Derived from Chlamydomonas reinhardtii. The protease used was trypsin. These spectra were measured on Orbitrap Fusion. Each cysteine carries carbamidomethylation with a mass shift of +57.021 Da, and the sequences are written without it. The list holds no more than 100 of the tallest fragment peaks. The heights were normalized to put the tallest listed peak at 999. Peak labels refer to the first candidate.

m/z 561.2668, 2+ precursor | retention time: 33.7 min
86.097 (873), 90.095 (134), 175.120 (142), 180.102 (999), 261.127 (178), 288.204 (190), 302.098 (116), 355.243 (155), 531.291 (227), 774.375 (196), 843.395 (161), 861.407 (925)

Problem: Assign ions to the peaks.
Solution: 175.12 y1; 288.20 y2; 531.29 y5; 774.38 y8; 861.41 y9; 261.13 b2; 843.40 y9-H2O; 86.10 immonium L/I

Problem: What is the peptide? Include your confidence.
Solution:
- LM(+15.99)SGADGGELR - 99%

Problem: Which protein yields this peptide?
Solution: Cyclin-D1-binding protein 1-like N-terminal domain-containing protein (CHLRE_16g665550v5, A8JF81), residues 116 to 126.